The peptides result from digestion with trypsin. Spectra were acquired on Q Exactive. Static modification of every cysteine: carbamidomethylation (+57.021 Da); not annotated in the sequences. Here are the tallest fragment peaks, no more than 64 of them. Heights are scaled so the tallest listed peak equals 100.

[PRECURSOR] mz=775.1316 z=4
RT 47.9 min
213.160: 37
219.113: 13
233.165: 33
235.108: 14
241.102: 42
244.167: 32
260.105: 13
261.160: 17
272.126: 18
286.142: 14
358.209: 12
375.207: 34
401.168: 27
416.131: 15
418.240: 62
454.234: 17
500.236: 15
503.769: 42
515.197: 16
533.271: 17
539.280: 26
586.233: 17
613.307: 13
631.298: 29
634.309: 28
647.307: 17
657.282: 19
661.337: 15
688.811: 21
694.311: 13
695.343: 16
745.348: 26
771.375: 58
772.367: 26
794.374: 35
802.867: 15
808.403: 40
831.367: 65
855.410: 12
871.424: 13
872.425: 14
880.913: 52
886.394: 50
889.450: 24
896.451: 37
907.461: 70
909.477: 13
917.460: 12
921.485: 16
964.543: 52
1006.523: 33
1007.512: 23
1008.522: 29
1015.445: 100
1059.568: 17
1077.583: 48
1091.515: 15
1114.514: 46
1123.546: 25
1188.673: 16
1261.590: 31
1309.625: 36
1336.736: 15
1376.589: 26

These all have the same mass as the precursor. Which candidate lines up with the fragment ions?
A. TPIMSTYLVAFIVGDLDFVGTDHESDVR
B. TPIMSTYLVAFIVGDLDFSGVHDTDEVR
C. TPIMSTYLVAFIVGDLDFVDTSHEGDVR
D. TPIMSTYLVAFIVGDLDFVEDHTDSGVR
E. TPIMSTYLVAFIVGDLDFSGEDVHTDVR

Candidate D.

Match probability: 0.99
Fragment assignments: {"213.160": "internal-LV", "219.113": "internal-AF", "233.165": "internal-FI-28", "261.160": "internal-FI", "272.126": "internal-VGD", "286.142": "internal-GDL", "401.168": "internal-GDLD", "418.240": "y4", "533.271": "y5", "613.307": "b6-18", "631.298": "y11^2+", "634.309": "y6", "688.811": "y12^2+", "745.348": "y13^2+", "771.375": "y7", "794.374": "b7", "802.867": "y14^2+", "831.367": "y15^2+", "880.913": "y16^2+", "886.394": "y8", "889.450": "b8-18", "907.461": "b8", "1006.523": "b9", "1015.445": "y9", "1059.568": "b10-18", "1077.583": "b10", "1114.514": "y10", "1261.590": "y11", "1376.589": "y12"}